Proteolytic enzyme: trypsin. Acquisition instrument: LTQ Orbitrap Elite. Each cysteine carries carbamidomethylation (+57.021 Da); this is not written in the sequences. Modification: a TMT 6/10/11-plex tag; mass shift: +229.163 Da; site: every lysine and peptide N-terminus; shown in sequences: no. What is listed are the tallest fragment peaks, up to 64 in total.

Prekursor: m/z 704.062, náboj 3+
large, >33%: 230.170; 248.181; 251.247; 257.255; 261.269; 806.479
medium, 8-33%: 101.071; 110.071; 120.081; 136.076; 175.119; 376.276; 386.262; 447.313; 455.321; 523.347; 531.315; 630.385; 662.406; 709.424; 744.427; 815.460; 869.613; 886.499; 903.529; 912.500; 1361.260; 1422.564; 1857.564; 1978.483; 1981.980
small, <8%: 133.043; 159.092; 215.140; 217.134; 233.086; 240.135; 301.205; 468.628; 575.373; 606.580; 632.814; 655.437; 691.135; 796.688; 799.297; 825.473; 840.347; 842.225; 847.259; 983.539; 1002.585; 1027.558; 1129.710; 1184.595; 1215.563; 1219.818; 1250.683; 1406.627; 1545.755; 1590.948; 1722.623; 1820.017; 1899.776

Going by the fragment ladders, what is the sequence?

Neutral precursor mass: 2109.164 Da, from m/z 704.062 at charge 3+.

y fragments, read from the C-terminus, starting with one water and one proton (19.018):
y1 376.276: +357.258 = K(+229.16)
y2 447.313: +71.037 = A
y3 575.373: +128.060 = Q
y4 662.406: +87.033 = S
y5 825.473: +163.067 = Y
y6 912.500: +87.027 = S
y7 983.539: +71.039 = A
Remaining mass between the last y ion and MH+: 1126.63 = a gap (residues unknown)

From the N-terminus, the b series, with one proton (1.007) as its origin:
b1 301.205: +300.198 = A with the terminal +229.16
b3 531.315: +230.110 = a gap that could be E + T, or M + V
b4 630.385: +99.070 = V
b5 744.427: +114.042 = N
b6 815.460: +71.033 = A
b7 886.499: +71.039 = A

From b 886.499, y 983.539 and the neutral mass: 241.14 = a gap that could be L/I + Q

So far the sequence reads A[gap 230.110]VNAA[gap 241.14]ASYSQAK, with masses in place of the unread parts.

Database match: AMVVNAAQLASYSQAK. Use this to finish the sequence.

Gap 230.110 -> MV (230.109)
Gap 241.14 -> QL (241.143)
The whole peptide comes to 2109.166 Da, against 2109.164 measured.

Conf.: almost certain, 99%
Assignments:
| m/z | ion |
|---|---|
| 101.071 | Imm-Q |
| 136.076 | Imm-Y |
| 230.170 | cleaved tag |
| 301.205 | b1 |
| 376.276 | y1 |
| 447.313 | y2 |
| 531.315 | b3 |
| 575.373 | y3 |
| 630.385 | b4 |
| 662.406 | y4 |
| 744.427 | b5 |
| 815.460 | b6 |
| 825.473 | y5 |
| 886.499 | b7 |
| 912.500 | y6 |
| 983.539 | y7 |